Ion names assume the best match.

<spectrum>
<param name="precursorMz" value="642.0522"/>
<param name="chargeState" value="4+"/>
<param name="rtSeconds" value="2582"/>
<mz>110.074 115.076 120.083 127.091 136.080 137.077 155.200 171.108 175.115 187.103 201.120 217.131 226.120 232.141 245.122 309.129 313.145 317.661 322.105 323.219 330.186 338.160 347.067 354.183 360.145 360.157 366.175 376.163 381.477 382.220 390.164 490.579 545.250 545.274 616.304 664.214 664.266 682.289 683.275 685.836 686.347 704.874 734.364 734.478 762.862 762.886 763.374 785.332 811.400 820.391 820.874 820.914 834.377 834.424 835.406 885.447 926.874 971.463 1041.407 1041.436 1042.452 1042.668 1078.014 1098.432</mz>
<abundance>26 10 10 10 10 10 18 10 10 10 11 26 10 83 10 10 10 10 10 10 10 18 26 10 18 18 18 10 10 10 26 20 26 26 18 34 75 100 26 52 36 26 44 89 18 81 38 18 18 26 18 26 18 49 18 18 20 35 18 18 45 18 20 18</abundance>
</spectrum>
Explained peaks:
682.289 b7
232.141 y2
762.886 y16 2+
664.266 b7-H2O
685.836 y14 2+
834.424 y8
734.364 y15 2+
763.374 y7
686.347 y14 2+ isotope
971.463 y9
110.074 immonium H
390.164 b8 2+
545.274 y5
820.391 y17 2+
360.157 internal PFD
366.175 b3
616.304 y6
811.400 y17-H2O 2+
885.447 y18-NH3 2+
1041.436 b10
1098.432 b11
201.120 a2
120.083 immonium F
175.115 y1
313.145 internal PGGT
Assignment: LDHGDGSPFDGPGGTIAHAFAPTN(+0.98)GR
Probability correct: 98%
Modifications: deamidation on N24
Monoisotopic mass: 2564.1680 Da
Precursor error: +4.5 ppm
Matched intensity: 54%
Bonds covered: 14 of 25
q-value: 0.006

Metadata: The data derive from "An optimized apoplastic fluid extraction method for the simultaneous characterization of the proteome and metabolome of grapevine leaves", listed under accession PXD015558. The specimen is from Vitis vinifera. Recorded for this sample: material: leaf apoplastic fluid; extract: apoplastic proteins, methanol/ammonium acetate precipitated, in-gel trypsin digest. Digestion enzyme: trypsin. The mass spectrometer used for acquisition was TripleTOF 6600.